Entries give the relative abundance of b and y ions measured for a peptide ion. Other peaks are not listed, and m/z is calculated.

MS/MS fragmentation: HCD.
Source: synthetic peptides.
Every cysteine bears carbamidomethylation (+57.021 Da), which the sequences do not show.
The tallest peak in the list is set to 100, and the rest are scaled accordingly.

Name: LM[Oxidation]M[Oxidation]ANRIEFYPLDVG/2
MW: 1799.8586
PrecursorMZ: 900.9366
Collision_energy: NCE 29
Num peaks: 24
175.108 6 y2
261.127 9 b2
290.135 5 y3
408.162 2 b3
431.717 2 b7(2+)
479.199 2 b4
496.239 17 b8(2+)
500.271 69 y5
569.773 29 b9(2+)
651.305 20 b10(2+)
663.335 11 y6
699.831 12 b11(2+)
749.343 4 b6
756.373 2 b12(2+)
813.886 9 b13(2+)
862.427 6 b7
863.421 3 b14(2+)
991.470 21 b8
1138.538 38 b9
1301.602 100 b10
1322.674 2 y11
1511.739 3 b12
1540.746 2 y13
1626.766 4 b13

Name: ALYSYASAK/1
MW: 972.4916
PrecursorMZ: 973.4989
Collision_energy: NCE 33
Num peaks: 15
147.113 24 y1
185.128 37 b2
218.150 23 y2
305.182 92 y3
348.192 41 b3
376.219 100 y4
435.224 54 b4
539.282 64 y5
598.287 15 b5
626.314 77 y6
669.324 16 b6
756.356 6 b7
789.378 45 y7
827.393 5 b8
902.462 6 y8

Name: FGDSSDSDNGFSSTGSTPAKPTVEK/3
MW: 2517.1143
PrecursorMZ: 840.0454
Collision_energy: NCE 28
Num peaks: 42
147.113 15 y1
205.097 38 b2
276.155 15 y2
320.124 66 b3
351.213 2 y6(2+)
375.224 6 y3
407.156 29 b4
435.258 49 y8(2+)
476.271 3 y4
485.782 12 y9(2+)
494.188 11 b5
529.298 4 y10(2+)
557.809 13 y11(2+)
573.324 71 y5
608.333 13 y12(2+)
609.215 25 b6
651.849 14 y13(2+)
695.365 36 y14(2+)
696.247 6 b7
701.419 12 y6
768.899 18 y15(2+)
797.410 40 y16(2+)
811.274 10 b8
854.431 40 y17(2+)
869.509 100 y8
911.945 32 y18(2+)
925.317 6 b9
955.461 59 y19(2+)
970.557 16 y9
982.338 11 b10
1012.974 45 y20(2+)
1056.490 42 y21(2+)
1100.006 27 y22(2+)
1114.610 24 y11
1129.407 7 b11
1157.520 18 y23(2+)
1186.030 23 y24(2+)
1186.512 32 b24(2+)
1215.658 11 y12
1302.690 10 y13
1389.722 13 y14
1593.812 2 y16

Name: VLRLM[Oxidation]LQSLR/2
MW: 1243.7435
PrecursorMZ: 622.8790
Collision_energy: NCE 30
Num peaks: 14
175.119 100 y1
213.160 27 b2
288.203 14 y2
369.261 30 b3
375.235 15 y3
479.281 5 b8(2+)
503.294 12 y4
516.803 4 y8(2+)
616.378 17 y5
763.413 5 y6
870.523 18 b7
876.497 30 y7
957.555 14 b8
1070.639 26 b9

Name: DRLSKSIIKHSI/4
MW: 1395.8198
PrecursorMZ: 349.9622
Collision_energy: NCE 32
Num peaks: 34
110.071 76 imm H
132.102 32 y1
136.571 1 b2(2+)
219.134 26 y2
236.629 3 b4(2+)
242.648 1 y4(2+)
272.135 100 b2
299.190 11 y5(2+)
300.677 7 b5(2+)
309.199 1 y8(3+)
344.193 47 b6(2+)
355.732 5 y6(2+)
356.193 54 y3
385.219 37 b3
393.572 7 b10(3+)
399.248 13 y7(2+)
400.735 20 b7(2+)
422.582 16 b11(3+)
457.277 1 b8(2+)
463.295 3 y8(2+)
472.251 46 b4
484.288 35 y4
506.811 3 y9(2+)
521.324 4 b9(2+)
563.353 2 y10(2+)
589.854 2 b10(2+)
597.372 17 y5
600.346 40 b5
687.378 12 b6
710.456 2 y6
797.488 4 y7
800.462 4 b7
913.547 2 b8
1041.641 1 b9

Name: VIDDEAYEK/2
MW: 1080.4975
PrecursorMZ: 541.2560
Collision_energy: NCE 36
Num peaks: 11
147.113 20 y1
213.160 20 b2
276.155 31 y2
328.187 3 b3
439.219 50 y3
443.214 1 b4
510.256 32 y4
639.298 24 y5
754.325 22 y6
869.352 100 y7
982.436 21 y8

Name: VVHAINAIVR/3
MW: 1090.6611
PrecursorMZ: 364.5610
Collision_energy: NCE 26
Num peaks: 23
137.597 1 y2(2+)
175.119 14 y1
194.139 5 y3(2+)
199.144 2 b2
204.124 1 b4(2+)
229.658 2 y4(2+)
260.666 1 b5(2+)
274.187 100 y2
286.679 1 y5(2+)
317.687 6 b6(2+)
336.203 11 b3
353.206 3 b7(2+)
387.271 35 y3
407.240 20 b4
447.269 7 y8(2+)
458.309 29 y4
496.804 4 y9(2+)
520.324 13 b5
572.352 14 y5
634.367 17 b6
685.436 2 y6
705.404 25 b7
756.473 5 y7

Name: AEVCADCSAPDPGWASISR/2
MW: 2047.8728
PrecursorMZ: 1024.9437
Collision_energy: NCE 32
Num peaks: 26
175.119 3 y1
201.087 13 b2
262.151 7 y2
300.155 7 b3
375.235 3 y3
460.186 4 b4
462.267 9 y4
531.223 3 b5
533.304 12 y5
543.272 1 y10(2+)
646.250 4 b6
719.383 3 y6
776.405 1 y7
806.281 1 b7
873.458 100 y8
893.313 1 b8
964.350 1 b9
988.485 2 y9
1085.537 34 y10
1156.575 8 y11
1243.607 8 y12
1403.637 6 y13
1516.583 1 b14
1518.664 6 y14
1589.701 4 y15
1749.732 1 y16

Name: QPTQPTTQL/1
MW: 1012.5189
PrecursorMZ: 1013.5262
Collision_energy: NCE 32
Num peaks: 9
226.119 7 b2
260.160 9 y2
327.166 34 b3
361.208 13 y3
455.225 18 b4
559.309 100 y5
687.367 9 y6
882.432 12 b8
885.468 6 y8

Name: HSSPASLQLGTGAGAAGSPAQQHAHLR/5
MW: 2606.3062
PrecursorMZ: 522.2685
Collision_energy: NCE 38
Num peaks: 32
175.119 28 y1
225.098 43 b2
284.130 8 b6(2+)
288.203 14 y2
312.130 36 b3
340.672 8 b7(2+)
353.193 17 y9(3+)
404.701 6 b8(2+)
409.183 4 b4
425.262 24 y3
445.241 8 y7(2+)
480.220 13 b5
480.760 21 y8(2+)
496.299 29 y4
510.262 4 y16(3+)
529.286 100 y9(2+)
540.278 4 b11(2+)
567.252 30 b6
572.802 15 y10(2+)
601.313 37 y11(2+)
632.818 4 b14(2+)
633.358 34 y5
636.831 27 y12(2+)
672.350 8 y13(2+)
680.336 20 b7
700.861 11 y14(2+)
761.417 29 y6
808.395 25 b8
889.475 19 y7
960.512 10 y8
1057.565 22 y9
1201.619 4 y11

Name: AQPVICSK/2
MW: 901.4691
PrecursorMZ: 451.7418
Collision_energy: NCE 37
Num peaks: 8
147.113 66 y1
200.103 51 b2
234.145 33 y2
352.194 6 y6(2+)
394.175 100 y3
507.260 81 y4
606.328 32 y5
703.381 69 y6